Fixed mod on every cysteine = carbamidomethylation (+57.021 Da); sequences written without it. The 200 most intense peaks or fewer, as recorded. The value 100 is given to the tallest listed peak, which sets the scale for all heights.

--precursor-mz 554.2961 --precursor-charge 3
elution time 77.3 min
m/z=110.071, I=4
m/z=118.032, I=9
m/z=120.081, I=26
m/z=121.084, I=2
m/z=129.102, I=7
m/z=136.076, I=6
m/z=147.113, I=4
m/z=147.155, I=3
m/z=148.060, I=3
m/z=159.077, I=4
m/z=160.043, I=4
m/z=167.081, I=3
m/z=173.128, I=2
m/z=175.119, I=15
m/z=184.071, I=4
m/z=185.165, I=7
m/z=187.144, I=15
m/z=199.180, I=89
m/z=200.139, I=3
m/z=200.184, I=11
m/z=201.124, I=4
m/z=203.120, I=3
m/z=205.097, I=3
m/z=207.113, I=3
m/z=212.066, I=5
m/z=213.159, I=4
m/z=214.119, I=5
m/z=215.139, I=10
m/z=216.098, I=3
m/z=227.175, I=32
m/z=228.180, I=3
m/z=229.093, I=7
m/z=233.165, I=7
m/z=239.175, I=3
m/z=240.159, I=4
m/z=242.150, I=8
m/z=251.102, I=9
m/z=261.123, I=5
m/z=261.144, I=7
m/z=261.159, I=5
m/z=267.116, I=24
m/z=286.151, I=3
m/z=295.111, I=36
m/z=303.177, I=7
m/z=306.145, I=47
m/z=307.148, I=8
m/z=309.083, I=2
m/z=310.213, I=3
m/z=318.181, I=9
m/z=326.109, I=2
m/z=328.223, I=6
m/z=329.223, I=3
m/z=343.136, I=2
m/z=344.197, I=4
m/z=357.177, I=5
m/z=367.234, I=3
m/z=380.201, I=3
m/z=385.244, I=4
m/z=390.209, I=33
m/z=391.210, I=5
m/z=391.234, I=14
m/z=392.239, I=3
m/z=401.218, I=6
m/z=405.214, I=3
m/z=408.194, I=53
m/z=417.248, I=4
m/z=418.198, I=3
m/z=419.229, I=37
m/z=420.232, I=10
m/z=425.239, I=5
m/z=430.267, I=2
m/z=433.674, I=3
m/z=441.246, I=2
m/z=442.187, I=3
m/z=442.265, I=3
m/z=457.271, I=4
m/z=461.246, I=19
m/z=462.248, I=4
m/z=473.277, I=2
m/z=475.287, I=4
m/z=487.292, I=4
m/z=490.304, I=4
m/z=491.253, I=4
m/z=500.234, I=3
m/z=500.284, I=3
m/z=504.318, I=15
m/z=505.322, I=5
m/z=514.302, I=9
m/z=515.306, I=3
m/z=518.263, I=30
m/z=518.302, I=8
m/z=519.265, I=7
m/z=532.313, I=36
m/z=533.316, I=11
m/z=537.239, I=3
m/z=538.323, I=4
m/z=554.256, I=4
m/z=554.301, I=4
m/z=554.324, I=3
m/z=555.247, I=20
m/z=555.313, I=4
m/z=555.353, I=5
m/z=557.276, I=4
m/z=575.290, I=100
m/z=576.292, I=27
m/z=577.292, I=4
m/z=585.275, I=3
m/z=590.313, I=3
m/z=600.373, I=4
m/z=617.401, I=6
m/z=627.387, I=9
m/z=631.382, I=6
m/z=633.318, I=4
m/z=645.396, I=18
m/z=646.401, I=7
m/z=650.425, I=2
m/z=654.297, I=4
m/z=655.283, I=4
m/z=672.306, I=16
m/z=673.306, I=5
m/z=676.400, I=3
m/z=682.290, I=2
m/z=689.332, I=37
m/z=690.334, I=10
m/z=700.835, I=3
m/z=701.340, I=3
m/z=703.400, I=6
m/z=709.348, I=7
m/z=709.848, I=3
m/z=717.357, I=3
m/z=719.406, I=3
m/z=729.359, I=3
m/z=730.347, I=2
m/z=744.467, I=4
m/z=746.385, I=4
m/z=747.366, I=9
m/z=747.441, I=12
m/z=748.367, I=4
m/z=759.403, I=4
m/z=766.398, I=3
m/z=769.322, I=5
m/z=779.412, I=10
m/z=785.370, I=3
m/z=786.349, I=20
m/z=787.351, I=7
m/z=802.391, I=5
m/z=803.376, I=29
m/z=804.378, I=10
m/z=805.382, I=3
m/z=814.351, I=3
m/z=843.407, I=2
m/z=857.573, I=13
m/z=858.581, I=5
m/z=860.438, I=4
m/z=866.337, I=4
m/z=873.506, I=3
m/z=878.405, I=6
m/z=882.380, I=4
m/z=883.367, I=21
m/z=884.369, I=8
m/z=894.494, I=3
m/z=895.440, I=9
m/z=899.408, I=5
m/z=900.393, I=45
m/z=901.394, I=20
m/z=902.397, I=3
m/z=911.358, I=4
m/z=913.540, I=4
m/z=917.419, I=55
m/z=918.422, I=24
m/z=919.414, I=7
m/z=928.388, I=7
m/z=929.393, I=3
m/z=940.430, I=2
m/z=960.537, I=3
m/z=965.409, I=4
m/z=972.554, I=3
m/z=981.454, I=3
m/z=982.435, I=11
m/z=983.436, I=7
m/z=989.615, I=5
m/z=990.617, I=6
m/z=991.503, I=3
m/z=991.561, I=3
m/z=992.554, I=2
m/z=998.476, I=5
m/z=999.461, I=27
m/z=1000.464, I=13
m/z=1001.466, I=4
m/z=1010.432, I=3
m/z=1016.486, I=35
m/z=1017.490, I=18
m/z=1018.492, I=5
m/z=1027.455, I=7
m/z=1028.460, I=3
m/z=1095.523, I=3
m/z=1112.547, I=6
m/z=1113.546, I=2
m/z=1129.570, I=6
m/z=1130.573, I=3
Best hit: IITGFIVNNNGGASQR [very strong, 99%]
PTMs: none
Molecular formula: C71H117N23O23
Monoisotopic mass: 1659.8693 Da
Precursor error: -1.7 ppm
Share of listed intensity explained: 65%
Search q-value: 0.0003
Order not fixed by the main ion series: none
Peak labels: 575.290: y6, 199.180: a2, 917.419: y9, 306.145: int(TGF), 900.393: y9-NH3, 419.229: int(ITGF), 689.332: y7, 532.313: b5, 1016.486: y10, 390.209: y3, 227.175: b2, 518.263: y5, 803.376: y8, 576.292: y6 isotope, 999.461: y10-NH3, 120.081: F immonium, 918.422: y9 isotope, 786.349: y8-NH3, 901.394: y9-NH3 isotope, 461.246: y4, 645.396: b6, 1017.490: y10 isotope, 672.306: y7-NH3, 187.144: int(IT-CO), 175.119: y1, 504.318: a5, 1000.464: y10-NH3 isotope, 200.184: a2 isotope, 533.316: b5 isotope, 804.378: y8 isotope, 215.139: int(IT), 420.232: int(ITGF) isotope, 690.334: y7 isotope, 514.302: b5-H2O, 627.387: b6-H2O, 318.181: int(GFI), 307.148: int(TGF) isotope, 229.093: int(NN), 787.351: y8-NH3 isotope, 646.401: b6 isotope, 303.177: y2, 519.265: y5 isotope, 233.165: int(FI-CO), 709.348: y14-NH3^2, 185.165: int(IV-CO), 1112.547: y11-NH3, 1129.570: y11, 328.223: b3, 617.401: a6, 899.408: y9-H2O, 261.159: int(FI), 214.119: int(VN), 1018.492: y10 2nd isotope, 673.306: y7-NH3 isotope, 391.210: y3 isotope, 998.476: y10-H2O, 505.322: a5 isotope, 744.467: b7, 1001.466: y10-NH3 2nd isotope, 417.248: int(GFIV), 213.159: int(IV), 557.276: y6-H2O, 577.292: y6 2nd isotope, 385.244: b4, 462.248: y4 isotope, 159.077: int(TG), 902.397: y9-NH3 2nd isotope, 228.180: b2 isotope, 1130.573: y11 isotope, 972.554: b9, 785.370: y8-H2O, 367.234: b4-H2O, 310.213: b3-H2O, 216.098: int(SQ), 500.234: y10-NH3^2, 709.848: y14-NH3^2 isotope, 329.223: b3 isotope, 205.097: int(GF), 515.306: b5-H2O isotope, 286.151: y2-NH3, 805.382: y8 2nd isotope, 441.246: int(IVNN), 121.084: F immonium isotope, 1113.546: y11-NH3 isotope, 343.136: int(NNN)

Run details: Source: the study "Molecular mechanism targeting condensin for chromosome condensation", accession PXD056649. Organism: Saccharomyces cerevisiae. Sample conditions: material: recombinant full-length Sgo1 with condensin holo-complex; treatment: BS3 crosslinking; extract: gel band, GluC then trypsin digest. Digestion protease: trypsin. Measurements were performed with Orbitrap Fusion Lumos as the instrument.